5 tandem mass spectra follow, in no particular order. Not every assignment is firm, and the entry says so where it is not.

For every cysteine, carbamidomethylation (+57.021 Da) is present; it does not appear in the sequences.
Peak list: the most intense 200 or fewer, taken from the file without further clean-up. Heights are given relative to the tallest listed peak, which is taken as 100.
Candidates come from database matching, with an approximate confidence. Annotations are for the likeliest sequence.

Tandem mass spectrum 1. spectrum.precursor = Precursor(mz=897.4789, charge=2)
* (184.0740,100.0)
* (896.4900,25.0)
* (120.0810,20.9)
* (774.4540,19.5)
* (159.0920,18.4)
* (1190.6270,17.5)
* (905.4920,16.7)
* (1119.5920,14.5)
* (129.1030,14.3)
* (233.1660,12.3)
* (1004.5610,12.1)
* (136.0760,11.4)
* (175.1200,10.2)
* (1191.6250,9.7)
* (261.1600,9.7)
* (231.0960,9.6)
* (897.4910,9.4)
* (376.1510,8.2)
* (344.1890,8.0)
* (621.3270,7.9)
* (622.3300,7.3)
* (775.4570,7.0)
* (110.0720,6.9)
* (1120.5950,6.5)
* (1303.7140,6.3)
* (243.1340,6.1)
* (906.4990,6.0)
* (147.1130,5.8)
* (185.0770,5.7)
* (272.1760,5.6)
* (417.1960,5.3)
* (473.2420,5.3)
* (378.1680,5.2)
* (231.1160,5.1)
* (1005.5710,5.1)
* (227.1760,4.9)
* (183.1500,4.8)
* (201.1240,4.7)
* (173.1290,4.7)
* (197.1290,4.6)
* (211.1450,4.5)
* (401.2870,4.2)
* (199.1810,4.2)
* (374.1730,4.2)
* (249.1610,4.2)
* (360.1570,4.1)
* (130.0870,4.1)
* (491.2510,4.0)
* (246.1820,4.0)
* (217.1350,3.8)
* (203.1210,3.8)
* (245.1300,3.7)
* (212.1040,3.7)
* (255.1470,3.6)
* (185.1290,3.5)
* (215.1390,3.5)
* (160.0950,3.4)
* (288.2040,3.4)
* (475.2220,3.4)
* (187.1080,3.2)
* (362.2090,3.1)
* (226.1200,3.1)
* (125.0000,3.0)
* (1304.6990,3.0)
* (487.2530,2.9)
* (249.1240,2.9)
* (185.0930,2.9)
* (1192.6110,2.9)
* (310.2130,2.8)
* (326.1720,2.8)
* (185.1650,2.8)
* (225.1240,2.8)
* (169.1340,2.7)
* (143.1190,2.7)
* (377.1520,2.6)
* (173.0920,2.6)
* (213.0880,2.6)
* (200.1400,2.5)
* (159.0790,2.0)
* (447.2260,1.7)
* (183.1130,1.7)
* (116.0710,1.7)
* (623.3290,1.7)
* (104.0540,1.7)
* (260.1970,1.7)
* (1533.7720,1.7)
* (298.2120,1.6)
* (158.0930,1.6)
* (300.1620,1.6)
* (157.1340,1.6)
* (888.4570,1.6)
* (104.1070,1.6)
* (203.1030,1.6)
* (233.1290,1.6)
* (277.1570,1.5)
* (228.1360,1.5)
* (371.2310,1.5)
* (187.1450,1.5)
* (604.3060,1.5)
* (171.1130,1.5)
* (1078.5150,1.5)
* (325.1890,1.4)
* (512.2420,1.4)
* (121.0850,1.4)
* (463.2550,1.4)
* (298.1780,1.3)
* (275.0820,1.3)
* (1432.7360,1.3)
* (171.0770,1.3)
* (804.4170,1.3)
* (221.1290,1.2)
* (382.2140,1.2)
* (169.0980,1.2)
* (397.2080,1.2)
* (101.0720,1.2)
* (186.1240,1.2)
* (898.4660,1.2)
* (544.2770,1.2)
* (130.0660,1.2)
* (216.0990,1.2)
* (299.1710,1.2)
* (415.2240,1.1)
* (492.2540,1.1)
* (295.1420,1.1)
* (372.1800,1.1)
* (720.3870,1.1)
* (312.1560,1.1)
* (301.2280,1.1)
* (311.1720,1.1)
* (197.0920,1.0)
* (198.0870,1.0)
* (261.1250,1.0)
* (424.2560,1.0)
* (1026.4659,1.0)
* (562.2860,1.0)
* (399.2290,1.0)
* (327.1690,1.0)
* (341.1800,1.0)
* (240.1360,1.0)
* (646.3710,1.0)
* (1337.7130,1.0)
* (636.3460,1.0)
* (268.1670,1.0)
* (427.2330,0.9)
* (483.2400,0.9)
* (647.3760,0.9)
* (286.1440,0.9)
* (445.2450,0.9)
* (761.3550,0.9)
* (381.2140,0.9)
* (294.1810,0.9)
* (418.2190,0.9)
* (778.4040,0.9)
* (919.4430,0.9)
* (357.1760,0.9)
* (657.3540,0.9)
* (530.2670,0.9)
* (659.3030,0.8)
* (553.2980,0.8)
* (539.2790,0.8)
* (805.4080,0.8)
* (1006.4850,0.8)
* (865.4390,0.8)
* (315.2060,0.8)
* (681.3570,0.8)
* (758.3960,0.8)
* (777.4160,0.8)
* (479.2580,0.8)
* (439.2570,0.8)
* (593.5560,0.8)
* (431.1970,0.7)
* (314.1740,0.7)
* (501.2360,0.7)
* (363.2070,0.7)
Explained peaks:
175.12: y1 +R
288.20: y2 +L
401.29: y3 +I
774.45: y6 +PFE
905.49: y7 +M
1004.56: y8 +V
1119.59: y9 +D
1190.63: y10 +A
1303.71: y11 +L
261.16: b2 +IF
362.21: b3 +T
491.25: b4 +E
158.09: y1-NH3
888.46: y7-NH3
758.40: y13-H2O++
473.24: b4-H2O
657.35: b6-H2O
233.17: a2
463.26: a4
314.17: internal ELA
360.16: internal FTE-H2O
374.17: internal PFE
378.17: internal FTE
487.25: internal PFEI
104.05: imm(M)
120.08: imm(F)
121.09: imm(F) M+1
492.25: b4 M+1
775.46: y6 M+1
906.50: y7 M+1
1005.57: y8 M+1
1120.60: y9 M+1
1191.63: y10 M+1
Proposed peptide: IFTELADVMPFEILR (confidence 0.99)
Calculated monoisotopic mass: 1792.9433 Da
Bonds covered: 11 of 14

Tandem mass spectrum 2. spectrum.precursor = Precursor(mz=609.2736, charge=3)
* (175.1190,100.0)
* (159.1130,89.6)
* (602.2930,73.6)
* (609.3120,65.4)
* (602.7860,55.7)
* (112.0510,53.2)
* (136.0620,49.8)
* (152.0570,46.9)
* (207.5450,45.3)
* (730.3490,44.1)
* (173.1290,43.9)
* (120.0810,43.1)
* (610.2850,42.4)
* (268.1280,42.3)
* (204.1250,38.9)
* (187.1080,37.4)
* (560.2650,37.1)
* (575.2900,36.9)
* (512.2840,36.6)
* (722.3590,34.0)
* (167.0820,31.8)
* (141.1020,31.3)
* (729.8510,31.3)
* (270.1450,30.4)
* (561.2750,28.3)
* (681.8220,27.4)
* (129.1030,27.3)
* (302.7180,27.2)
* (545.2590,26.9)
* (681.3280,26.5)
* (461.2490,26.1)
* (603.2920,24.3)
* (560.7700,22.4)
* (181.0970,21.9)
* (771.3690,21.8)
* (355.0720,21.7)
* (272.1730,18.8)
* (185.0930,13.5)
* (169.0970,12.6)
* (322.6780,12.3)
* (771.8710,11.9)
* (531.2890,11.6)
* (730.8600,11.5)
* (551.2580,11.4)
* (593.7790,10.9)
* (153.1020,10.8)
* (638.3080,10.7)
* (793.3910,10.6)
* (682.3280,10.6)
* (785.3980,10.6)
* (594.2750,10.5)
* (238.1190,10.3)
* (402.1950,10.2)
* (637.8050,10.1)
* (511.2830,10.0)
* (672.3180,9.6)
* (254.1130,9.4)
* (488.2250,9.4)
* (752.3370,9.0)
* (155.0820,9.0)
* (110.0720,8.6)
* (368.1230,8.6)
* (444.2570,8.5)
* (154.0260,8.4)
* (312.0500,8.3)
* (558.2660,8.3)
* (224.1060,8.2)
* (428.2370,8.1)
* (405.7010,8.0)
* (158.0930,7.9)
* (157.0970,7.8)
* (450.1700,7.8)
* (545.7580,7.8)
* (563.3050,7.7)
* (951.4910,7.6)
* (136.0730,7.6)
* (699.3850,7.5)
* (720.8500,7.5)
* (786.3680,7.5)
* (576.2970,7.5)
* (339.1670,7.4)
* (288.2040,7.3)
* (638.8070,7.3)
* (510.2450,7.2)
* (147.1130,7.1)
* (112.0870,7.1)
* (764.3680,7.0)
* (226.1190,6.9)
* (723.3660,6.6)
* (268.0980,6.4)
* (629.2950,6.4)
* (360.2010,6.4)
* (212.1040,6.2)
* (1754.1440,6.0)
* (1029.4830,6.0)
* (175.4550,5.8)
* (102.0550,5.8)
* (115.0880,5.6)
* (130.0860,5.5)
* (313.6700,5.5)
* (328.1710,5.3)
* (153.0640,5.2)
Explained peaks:
175.12: y1 +R
510.25: y9++
602.29: y11++ +PS
637.81: y12++ +A
681.33: y13++ +S
729.85: y14++ +P
187.11: b2 +SV
368.12: b3 +T(ph)
158.09: y1-NH3
428.24: y3-H2O
545.26: y10-NH3++
593.78: y11-NH3++
629.30: y12-NH3++
672.32: y13-H2O++
720.85: y14-H2O++
771.37: y15-H3PO4++
169.10: b2-H2O
270.15: b3-H3PO4
159.11: a2
112.09: imm(R-NH3)
545.76: y10-NH3++ M+1
594.28: y11-NH3++ M+1
638.31: y12++ M+1
638.81: y12++ M+2
730.35: y14++ M+1
771.87: y15-H3PO4++ M+1
Proposed peptide: SVT(ph)PSAPSSVTNGDRDR (confidence 0.90)
Calculated monoisotopic mass: 1824.8003 Da
Bonds covered: 7 of 16

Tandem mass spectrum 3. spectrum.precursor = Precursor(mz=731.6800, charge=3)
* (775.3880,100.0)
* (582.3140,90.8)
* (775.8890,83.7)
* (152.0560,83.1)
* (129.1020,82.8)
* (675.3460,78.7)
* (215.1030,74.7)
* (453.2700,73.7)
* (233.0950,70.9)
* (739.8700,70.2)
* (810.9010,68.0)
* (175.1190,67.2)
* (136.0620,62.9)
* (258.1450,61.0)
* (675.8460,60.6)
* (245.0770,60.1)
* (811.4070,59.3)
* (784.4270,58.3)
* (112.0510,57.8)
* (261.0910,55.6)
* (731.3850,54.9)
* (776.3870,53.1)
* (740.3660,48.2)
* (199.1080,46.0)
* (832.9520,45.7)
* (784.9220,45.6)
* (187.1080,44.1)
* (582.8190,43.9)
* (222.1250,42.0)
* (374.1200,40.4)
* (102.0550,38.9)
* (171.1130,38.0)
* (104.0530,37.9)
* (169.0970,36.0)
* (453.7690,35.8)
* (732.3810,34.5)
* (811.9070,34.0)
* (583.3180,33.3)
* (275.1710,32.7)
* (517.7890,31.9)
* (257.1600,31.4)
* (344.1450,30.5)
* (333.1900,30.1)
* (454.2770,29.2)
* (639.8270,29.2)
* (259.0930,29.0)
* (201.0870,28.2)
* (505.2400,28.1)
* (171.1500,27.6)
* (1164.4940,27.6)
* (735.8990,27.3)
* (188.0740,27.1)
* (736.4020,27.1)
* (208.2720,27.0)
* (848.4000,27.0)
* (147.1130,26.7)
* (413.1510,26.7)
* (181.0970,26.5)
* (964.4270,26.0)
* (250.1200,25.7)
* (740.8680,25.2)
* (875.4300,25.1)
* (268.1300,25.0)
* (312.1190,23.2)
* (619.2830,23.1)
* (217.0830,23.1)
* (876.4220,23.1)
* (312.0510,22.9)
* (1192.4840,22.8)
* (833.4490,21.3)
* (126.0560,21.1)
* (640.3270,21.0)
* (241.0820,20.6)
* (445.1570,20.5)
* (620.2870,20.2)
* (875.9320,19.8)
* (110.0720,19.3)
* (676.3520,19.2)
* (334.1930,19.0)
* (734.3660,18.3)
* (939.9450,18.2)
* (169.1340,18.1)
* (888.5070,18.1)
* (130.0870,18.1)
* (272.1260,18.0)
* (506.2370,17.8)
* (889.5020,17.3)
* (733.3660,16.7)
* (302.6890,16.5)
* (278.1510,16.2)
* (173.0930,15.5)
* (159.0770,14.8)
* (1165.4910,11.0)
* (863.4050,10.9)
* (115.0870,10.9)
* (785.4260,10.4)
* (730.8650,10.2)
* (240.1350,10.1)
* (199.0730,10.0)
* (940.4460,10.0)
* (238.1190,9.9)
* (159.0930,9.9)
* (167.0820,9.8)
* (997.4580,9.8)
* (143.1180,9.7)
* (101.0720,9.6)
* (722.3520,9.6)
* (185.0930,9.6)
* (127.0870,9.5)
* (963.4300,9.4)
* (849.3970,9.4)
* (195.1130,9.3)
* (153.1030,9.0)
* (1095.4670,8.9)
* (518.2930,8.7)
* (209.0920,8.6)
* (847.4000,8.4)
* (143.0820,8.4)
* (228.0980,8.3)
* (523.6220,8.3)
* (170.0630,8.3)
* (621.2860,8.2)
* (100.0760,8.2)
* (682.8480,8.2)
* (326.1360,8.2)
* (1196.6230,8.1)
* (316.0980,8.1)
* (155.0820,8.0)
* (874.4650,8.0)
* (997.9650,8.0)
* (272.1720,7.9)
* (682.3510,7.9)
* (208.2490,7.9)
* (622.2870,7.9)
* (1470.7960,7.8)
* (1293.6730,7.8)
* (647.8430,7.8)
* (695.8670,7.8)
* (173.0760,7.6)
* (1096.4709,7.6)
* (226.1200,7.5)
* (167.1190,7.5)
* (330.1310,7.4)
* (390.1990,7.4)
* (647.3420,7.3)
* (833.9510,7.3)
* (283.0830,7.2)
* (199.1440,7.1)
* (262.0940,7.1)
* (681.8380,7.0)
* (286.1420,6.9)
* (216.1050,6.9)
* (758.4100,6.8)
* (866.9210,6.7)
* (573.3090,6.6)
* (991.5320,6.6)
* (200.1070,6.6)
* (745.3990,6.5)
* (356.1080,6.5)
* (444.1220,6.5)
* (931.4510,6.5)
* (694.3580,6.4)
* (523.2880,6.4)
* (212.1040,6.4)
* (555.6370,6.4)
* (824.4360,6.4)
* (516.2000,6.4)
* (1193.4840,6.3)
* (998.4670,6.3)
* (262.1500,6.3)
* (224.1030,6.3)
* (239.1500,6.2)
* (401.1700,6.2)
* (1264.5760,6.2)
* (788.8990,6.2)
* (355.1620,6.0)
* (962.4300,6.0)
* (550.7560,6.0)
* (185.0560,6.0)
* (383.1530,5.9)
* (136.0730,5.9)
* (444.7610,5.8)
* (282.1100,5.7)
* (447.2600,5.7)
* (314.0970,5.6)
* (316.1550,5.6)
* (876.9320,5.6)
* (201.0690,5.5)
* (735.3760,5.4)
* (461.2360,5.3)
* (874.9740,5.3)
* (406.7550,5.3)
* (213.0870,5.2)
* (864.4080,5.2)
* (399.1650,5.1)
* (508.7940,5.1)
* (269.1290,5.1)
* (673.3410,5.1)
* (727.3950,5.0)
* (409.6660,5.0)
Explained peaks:
147.11: y1 +K
275.17: y2 +Q
390.20: y3 +D
461.24: y4 +A
1470.80: y14
735.90: y14++
784.43: y15++ +P
832.95: y16++ +P
261.09: b2 +ME
129.10: y1-H2O
130.09: y1-NH3
257.16: y2-H2O
258.15: y2-NH3
824.44: y16-NH3++
874.47: y17-H3PO4++
233.10: a2
101.07: imm(Q)
102.06: imm(E)
104.05: imm(M)
262.09: b2 M+1
736.40: y14++ M+1
784.92: y15++ M+1
785.43: y15++ M+2
833.45: y16++ M+1
833.95: y16++ M+2
874.97: y17-H3PO4++ M+1
Proposed peptide: MEST(ph)PPPATRVPTSTVADQK (confidence 0.75); else MES(ph)TPPPATRVPTSTVADQK (confidence 0.15)
These differ only in where the modification sits.

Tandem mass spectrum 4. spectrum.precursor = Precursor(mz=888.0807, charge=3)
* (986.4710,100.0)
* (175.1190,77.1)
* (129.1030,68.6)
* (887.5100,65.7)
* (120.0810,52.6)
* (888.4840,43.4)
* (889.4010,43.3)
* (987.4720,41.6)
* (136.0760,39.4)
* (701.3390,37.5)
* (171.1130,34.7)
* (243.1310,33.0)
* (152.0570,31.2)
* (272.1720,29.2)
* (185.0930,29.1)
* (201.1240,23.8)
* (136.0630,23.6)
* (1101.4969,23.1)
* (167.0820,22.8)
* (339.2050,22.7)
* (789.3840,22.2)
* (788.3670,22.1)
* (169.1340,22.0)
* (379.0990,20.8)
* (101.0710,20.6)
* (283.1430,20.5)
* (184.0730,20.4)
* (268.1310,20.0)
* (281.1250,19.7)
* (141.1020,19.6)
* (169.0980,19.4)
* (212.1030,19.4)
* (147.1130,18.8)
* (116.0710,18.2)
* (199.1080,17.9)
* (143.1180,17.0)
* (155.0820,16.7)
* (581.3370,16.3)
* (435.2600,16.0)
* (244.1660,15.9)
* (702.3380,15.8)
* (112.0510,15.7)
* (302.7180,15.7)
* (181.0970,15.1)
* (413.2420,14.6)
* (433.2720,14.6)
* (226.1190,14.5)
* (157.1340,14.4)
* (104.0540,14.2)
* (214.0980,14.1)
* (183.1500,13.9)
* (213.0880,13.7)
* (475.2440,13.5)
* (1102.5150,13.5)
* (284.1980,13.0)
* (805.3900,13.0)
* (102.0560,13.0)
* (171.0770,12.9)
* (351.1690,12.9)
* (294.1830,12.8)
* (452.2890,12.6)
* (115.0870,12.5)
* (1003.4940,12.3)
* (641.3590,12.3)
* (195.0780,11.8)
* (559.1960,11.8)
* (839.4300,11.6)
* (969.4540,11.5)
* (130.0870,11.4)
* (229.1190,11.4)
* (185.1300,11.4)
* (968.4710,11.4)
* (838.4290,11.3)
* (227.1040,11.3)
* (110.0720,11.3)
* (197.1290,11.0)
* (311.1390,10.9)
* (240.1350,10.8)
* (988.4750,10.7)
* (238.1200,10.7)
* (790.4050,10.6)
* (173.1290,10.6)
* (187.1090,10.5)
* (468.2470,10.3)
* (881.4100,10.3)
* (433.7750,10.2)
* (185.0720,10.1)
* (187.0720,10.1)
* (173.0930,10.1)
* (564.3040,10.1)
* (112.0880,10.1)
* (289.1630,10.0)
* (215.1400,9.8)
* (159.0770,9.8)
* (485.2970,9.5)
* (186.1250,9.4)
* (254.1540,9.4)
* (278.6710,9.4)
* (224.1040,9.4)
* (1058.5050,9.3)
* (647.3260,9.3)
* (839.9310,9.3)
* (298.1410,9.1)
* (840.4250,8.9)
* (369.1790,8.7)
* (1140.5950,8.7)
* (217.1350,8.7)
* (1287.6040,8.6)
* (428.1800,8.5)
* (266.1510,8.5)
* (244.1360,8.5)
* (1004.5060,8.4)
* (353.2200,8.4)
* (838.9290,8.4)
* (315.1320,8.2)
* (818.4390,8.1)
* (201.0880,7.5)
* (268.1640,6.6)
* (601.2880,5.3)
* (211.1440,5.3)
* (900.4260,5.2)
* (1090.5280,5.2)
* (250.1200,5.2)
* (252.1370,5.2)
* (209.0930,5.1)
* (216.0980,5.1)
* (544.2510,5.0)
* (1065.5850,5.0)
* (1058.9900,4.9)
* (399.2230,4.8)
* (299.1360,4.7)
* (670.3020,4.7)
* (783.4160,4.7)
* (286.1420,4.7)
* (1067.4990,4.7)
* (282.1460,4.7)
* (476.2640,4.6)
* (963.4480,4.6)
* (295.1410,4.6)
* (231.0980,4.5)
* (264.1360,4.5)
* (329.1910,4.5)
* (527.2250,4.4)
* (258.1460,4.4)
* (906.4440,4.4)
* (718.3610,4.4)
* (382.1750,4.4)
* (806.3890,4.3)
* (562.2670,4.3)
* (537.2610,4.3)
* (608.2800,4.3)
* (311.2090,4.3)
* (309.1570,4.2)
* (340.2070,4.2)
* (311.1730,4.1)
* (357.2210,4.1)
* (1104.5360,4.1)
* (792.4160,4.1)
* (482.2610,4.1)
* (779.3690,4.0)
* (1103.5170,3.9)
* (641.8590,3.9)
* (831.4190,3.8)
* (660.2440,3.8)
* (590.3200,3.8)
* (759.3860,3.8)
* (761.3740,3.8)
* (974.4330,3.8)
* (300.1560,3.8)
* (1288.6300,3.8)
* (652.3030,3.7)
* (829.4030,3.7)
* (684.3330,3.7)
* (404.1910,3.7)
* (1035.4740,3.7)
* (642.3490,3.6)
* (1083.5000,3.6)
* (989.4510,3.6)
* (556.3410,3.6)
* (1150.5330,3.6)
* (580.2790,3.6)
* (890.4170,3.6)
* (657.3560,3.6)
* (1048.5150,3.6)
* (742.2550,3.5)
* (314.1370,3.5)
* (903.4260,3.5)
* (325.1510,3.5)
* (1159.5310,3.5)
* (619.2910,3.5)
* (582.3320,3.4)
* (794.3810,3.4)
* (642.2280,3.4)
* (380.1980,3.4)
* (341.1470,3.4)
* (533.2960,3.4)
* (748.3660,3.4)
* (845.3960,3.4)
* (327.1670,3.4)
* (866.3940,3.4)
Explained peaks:
175.12: y1 +R
289.16: y2 +N
475.24: y3 +W
701.34: y5 +PE
351.17: y5++
788.37: y6 +S
986.47: y8 +PT
1101.50: y9 +D
1287.60: y11 +SV
171.11: b2 +GI
284.20: b3 +I
413.24: b4 +E
968.47: y8-H2O
969.45: y8-NH3
1083.50: y9-H2O
581.34: b6-H2O
1058.51: b10-H2O
143.12: a2
268.13: internal PTS-H2O
282.15: internal PTT-H2O
286.14: internal PTS
300.16: internal PTT
311.17: internal VPN
314.14: internal DPT
379.10: internal PNS(ph)
527.23: internal PEWN
601.29: internal PTTSVD
102.06: imm(E)
112.09: imm(R-NH3)
702.34: y5 M+1
987.47: y8 M+1
988.48: y8 M+2
Proposed peptide: GIIEVSVPNS(ph)PTTSVDPTSPEWNR (confidence 0.50); else GIIEVS(ph)VPNSPTTSVDPTSPEWNR (confidence 0.30); else anything else (confidence 0.20)
These differ only in where the modification sits.

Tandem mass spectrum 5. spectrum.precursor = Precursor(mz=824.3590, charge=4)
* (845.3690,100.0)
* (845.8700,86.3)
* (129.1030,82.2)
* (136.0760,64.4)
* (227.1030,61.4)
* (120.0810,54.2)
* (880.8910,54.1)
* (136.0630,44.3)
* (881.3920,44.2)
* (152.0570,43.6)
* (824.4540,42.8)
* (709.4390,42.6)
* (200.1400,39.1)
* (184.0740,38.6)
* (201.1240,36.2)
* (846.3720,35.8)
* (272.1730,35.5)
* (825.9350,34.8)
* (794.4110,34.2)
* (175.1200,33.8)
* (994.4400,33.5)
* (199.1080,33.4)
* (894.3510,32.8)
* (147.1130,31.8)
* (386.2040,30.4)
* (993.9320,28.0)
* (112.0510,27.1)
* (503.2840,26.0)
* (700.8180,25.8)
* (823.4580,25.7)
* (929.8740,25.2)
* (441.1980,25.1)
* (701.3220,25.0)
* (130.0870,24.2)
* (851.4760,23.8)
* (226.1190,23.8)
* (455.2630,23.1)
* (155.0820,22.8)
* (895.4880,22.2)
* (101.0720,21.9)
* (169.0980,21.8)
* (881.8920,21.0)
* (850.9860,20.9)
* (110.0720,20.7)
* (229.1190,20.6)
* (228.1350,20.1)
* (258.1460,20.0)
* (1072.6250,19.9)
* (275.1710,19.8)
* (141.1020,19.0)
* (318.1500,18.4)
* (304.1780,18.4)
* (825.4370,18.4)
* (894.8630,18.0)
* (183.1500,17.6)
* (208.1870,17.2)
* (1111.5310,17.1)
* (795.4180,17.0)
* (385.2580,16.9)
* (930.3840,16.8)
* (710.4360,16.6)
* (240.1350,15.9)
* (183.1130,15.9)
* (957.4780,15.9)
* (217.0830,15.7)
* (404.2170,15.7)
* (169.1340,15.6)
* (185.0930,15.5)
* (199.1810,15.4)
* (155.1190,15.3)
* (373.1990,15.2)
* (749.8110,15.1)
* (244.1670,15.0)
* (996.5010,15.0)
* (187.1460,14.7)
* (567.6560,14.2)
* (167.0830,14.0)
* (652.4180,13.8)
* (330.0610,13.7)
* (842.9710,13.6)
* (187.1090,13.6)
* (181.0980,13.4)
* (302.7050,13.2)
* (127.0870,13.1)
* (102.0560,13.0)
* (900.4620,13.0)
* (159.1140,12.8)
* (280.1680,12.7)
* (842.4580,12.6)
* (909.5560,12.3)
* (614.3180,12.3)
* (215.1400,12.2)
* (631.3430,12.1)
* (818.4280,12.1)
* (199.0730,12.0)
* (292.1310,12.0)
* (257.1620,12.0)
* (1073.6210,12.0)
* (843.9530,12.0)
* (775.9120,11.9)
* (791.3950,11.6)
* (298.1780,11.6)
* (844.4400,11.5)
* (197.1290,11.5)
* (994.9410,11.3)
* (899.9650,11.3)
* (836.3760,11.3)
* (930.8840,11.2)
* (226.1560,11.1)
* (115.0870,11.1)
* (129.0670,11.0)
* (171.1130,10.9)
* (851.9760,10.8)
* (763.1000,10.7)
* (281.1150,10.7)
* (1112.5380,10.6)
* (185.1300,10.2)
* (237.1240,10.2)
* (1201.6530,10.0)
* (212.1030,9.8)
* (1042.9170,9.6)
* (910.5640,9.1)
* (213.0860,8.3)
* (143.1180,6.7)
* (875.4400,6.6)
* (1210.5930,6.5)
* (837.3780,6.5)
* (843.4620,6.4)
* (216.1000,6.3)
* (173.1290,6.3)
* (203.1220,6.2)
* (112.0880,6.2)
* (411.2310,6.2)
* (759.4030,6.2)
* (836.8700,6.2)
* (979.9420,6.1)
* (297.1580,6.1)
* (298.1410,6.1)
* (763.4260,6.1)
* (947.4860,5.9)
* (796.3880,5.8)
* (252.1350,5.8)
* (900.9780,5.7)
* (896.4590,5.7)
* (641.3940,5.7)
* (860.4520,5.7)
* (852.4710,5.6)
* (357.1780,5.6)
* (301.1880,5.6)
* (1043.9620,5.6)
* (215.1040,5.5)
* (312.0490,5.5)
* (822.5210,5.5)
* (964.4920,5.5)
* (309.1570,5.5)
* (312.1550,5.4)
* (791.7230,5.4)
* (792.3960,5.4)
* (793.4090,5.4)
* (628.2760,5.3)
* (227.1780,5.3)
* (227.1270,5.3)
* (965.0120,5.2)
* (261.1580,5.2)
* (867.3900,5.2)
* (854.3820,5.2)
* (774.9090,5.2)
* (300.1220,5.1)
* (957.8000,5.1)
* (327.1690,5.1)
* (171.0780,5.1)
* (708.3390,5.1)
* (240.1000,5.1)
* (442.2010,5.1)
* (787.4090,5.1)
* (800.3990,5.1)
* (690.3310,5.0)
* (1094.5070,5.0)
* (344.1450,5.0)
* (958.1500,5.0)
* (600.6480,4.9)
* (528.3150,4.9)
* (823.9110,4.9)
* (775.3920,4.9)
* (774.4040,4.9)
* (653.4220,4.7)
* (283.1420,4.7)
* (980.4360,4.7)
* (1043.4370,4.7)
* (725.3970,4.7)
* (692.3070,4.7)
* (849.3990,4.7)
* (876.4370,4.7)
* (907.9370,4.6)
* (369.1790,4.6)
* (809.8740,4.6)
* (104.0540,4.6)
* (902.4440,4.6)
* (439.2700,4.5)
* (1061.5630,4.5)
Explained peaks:
147.11: y1 +K
275.17: y2 +Q
404.22: y3 +E
503.28: y4 +V
631.34: y5 +Q
794.41: y6 +Y
996.50: y8 +TT
1111.53: y9 +D
1210.59: y10 +V
304.18: b2 +RF
749.81: b11++
894.35: b14++ +SSD
929.87: b15++ +A
1042.92: b17++ +PE
129.10: y1-H2O
130.09: y1-NH3
257.16: y2-H2O
258.15: y2-NH3
386.20: y3-H2O
614.32: y5-NH3
1094.51: y9-NH3
373.20: b3-H3PO4
700.82: b11-H3PO4++
845.37: b14-H3PO4++
880.89: b15-H3PO4++
993.93: b17-H3PO4++
298.14: internal APE
344.15: internal EVD
357.18: internal QVE
441.20: internal PEVD
101.07: imm(Q)
102.06: imm(E)
112.09: imm(R-NH3)
120.08: imm(F)
136.08: imm(Y)
442.20: internal PEVD M+1
701.32: b11-H3PO4++ M+1
795.42: y6 M+1
845.87: b14-H3PO4++ M+1
846.37: b14-H3PO4++ M+2
881.39: b15-H3PO4++ M+1
881.89: b15-H3PO4++ M+2
930.38: b15++ M+1
930.88: b15++ M+2
994.44: b17-H3PO4++ M+1
994.94: b17-H3PO4++ M+2
1112.54: y9 M+1
Proposed peptide: RFS(ph)WERPSEQDSSDAPEVDTTYQVEQK (confidence 0.80); else RFSWERPS(ph)EQDSSDAPEVDTTYQVEQK (confidence 0.15)
These differ only in where the modification sits.

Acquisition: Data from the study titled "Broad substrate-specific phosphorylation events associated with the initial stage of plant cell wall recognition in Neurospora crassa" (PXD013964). The sample derives from Neurospora crassa. Enzymatic digestion was performed using trypsin. Instrument for these spectra: Q Exactive.